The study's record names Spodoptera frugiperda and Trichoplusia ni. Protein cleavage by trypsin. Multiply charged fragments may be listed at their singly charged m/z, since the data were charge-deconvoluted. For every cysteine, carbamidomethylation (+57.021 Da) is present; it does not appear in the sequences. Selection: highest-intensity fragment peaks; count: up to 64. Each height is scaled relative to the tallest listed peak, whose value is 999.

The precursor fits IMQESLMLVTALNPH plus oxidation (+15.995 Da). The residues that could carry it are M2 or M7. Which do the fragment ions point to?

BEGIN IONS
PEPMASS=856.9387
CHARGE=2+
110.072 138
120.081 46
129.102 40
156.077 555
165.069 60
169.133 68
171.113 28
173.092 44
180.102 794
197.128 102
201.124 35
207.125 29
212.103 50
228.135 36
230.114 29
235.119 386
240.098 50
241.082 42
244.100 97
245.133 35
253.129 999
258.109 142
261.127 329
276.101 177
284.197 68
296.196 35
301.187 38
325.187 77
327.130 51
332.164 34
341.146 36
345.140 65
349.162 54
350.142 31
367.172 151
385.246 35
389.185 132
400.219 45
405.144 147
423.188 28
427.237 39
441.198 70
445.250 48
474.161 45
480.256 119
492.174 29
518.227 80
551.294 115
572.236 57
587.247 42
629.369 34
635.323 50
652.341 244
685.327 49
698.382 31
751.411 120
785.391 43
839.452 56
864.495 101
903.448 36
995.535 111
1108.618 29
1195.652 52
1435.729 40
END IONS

Fits M2, not M7: b2 at 261.127, b3 at 389.185 and y9 at 995.535. M2 is the site: IM[+15.9949]QESLMLVTALNPH.

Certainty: firm, 99%
Peak labels: {"156.077": "y1", "253.129": "y2", "367.172": "y3", "480.256": "y4", "551.294": "y5", "652.341": "y6", "751.411": "y7", "864.495": "y8", "995.535": "y9", "1108.618": "y10", "1195.652": "y11", "261.127": "b2", "389.185": "b3", "518.227": "b4", "235.119": "y2-H2O", "349.162": "y3-H2O", "350.142": "y3-NH3", "1435.729": "y13-NH3", "197.128": "b2-CH4SO", "325.187": "b3-CH4SO", "587.247": "b5-H2O", "785.391": "b7-CH4SO", "173.092": "internal TA", "201.124": "internal SL", "212.103": "internal NP", "228.135": "internal LN", "230.114": "internal QE-CO", "240.098": "internal QE-H2O", "245.133": "internal LM", "258.109": "internal QE", "276.101": "internal M[+15.9949]Q", "327.130": "internal QES-H2O", "332.164": "internal SLM", "345.140": "internal QES", "385.246": "internal LVTA", "400.219": "internal TALN", "405.144": "internal M[+15.9949]QE", "445.250": "internal SLML", "492.174": "internal M[+15.9949]QES", "110.072": "immonium H"}